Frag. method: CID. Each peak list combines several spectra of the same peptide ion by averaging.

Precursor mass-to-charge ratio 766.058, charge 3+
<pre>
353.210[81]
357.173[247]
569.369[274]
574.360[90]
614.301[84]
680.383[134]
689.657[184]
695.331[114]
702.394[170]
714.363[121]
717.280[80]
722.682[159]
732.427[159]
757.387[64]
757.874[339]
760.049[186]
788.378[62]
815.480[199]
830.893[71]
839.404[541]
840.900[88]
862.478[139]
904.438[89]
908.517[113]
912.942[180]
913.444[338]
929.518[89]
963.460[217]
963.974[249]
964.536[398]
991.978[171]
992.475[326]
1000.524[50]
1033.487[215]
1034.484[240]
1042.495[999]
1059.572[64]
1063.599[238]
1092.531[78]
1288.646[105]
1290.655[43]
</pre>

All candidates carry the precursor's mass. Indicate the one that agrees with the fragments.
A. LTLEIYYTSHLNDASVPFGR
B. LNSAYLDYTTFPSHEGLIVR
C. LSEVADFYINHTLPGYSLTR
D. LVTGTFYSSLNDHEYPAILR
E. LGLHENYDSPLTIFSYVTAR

The peptide is LVTGTFYSSLNDHEYPAILR (D). Matching the b and y ions to the spectrum gives 0 for A, 0 for B, 0 for C, 9 for D and 0 for E.

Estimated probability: 99%
Peaks accounted for: {"1042.495": "y18^2", "839.404": "y14^2", "757.874": "y13^2", "992.475": "y17^2 M+1", "569.369": "y5", "963.974": "y16^2 M+1", "963.460": "y16^2", "1033.487": "y18-H2O^2", "760.049": "prec-H2O^3", "991.978": "y17^2", "732.427": "y6", "714.363": "y12^2", "695.331": "y18^3", "614.301": "y10^2", "353.210": "b4-H2O", "830.893": "y14-NH3^2"}